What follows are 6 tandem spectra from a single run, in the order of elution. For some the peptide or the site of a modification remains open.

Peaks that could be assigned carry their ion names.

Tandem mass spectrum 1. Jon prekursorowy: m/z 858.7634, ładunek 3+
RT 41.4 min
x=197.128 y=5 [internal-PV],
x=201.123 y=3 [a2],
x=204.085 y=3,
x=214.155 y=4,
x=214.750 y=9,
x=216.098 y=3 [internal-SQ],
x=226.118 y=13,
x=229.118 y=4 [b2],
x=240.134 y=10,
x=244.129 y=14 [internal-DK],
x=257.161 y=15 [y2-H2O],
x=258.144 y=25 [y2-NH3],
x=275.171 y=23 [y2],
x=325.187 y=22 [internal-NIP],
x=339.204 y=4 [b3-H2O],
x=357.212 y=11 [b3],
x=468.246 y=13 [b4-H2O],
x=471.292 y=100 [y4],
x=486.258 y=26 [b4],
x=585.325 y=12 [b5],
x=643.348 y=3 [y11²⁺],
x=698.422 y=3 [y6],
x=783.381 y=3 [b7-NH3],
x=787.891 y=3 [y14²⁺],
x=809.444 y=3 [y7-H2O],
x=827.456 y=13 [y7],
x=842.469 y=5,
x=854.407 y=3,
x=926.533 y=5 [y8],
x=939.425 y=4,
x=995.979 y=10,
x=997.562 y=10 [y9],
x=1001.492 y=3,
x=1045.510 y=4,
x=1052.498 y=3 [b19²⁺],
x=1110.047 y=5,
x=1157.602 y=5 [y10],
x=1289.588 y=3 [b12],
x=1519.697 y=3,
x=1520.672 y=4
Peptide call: LDKEVSQAESSDKC(cam)AVENIPVQK, probability 75% / something else, probability 25%

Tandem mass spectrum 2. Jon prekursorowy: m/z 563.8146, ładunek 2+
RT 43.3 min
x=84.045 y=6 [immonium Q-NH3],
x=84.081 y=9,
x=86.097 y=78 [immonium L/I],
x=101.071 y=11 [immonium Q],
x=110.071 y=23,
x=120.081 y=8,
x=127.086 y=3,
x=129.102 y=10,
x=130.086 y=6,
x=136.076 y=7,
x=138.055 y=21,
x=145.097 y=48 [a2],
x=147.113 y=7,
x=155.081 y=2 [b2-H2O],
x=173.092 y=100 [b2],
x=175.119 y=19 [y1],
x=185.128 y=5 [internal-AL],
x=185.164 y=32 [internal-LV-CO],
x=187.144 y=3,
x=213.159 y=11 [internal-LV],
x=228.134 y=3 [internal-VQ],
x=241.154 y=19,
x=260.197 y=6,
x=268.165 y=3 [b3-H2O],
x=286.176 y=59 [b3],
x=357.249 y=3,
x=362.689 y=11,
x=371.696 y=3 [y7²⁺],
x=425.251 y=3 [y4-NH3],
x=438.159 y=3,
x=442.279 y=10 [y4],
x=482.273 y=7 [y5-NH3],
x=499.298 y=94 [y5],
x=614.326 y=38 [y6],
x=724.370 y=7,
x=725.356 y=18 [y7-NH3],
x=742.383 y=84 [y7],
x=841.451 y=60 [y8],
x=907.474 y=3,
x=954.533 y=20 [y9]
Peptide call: TALVQN(deam)GPGLR, probability 99%
Elemental formula: C48H83N15O16; Precursor error: +0.4 ppm; Intensity explained: 83%; Organism: Dreissena polymorpha

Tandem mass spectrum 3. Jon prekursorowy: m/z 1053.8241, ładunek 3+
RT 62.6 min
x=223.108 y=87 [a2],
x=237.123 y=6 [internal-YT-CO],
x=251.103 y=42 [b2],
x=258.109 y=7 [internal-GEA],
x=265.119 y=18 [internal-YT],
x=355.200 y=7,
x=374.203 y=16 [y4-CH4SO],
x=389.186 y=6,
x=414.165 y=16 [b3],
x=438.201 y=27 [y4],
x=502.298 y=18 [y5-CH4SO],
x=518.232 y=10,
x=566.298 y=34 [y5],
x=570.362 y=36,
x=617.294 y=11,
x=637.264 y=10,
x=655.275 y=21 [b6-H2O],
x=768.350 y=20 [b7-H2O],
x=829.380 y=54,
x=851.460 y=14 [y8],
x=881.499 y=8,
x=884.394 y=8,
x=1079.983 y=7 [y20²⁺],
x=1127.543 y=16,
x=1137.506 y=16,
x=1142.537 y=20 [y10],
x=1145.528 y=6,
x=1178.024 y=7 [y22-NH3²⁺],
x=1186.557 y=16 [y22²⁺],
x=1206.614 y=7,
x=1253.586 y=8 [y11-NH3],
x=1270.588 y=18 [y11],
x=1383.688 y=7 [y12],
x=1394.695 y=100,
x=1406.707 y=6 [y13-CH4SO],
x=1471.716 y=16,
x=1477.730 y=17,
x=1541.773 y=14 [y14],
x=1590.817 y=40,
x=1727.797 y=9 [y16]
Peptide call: SYYTGTIVNSNTEGEASIQC(cam)MTAIKGM(ox)SK selected as M+2, probability 80% / SYYTGTIVN(deam)SNTEGEASIQC(cam)MTAIKGM(ox)SK selected as M+1, probability 5%
Organism: Dreissena polymorpha

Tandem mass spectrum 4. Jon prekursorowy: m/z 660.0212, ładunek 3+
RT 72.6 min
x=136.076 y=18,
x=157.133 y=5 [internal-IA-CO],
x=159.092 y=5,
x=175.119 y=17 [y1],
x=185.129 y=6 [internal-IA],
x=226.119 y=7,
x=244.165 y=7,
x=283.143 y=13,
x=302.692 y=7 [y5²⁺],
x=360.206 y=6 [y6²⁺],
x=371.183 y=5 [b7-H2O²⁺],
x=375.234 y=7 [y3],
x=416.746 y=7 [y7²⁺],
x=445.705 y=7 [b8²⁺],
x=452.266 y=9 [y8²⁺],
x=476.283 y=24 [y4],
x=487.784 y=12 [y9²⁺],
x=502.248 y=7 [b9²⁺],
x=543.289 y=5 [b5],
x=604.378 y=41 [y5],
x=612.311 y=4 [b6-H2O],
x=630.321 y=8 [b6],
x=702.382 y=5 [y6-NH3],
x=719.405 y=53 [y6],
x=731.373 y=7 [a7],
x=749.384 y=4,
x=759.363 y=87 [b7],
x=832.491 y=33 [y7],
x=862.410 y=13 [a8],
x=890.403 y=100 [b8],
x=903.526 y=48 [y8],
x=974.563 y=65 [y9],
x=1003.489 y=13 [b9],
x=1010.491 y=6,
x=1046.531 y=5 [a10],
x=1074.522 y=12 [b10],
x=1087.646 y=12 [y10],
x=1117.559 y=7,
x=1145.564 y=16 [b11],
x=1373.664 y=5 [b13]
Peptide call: DRLSASEMIAALN(deam)KTSLR selected as M+1, probability 90%
Elemental formula: C82H145N25O29S; Intensity explained: 91%; Organism: Dreissena polymorpha

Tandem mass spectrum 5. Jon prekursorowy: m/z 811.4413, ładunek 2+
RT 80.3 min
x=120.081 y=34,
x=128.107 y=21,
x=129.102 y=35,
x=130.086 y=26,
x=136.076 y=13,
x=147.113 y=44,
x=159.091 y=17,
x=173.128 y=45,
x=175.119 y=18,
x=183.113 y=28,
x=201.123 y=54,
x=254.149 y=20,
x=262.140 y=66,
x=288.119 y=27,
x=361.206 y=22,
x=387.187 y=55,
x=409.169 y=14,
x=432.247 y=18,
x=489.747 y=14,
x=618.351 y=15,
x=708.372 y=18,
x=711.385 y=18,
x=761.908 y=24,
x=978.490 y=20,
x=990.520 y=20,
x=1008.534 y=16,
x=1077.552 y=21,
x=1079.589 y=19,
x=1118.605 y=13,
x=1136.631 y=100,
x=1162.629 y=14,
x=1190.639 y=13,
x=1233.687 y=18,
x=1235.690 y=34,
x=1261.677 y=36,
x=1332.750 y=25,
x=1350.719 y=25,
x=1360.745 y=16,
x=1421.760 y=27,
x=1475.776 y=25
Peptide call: unidentified

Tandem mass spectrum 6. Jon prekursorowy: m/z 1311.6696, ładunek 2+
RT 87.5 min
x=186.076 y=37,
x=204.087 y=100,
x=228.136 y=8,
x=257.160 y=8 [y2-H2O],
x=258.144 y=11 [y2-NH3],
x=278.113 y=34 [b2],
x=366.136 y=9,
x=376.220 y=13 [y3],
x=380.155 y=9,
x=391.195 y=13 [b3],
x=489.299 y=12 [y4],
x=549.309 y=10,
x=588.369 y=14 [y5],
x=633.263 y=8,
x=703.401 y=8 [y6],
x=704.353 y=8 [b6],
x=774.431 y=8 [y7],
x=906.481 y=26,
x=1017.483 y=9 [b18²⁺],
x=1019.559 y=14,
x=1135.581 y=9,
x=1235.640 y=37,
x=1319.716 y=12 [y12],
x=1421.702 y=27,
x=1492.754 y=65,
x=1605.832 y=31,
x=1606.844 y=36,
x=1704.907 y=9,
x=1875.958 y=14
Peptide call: YNIAELSINM(ox)HGFDLLADVLTQK selected as M+1, probability 85% / something else, probability 15%
Elemental formula: C117H185N29O37S; Intensity explained: 25%; Organism: Dreissena polymorpha

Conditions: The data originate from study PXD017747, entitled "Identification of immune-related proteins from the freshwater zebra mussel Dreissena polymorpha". The sample derives from Dreissena polymorpha. Protein cleavage by trypsin. Acquisition instrument: Q Exactive HF.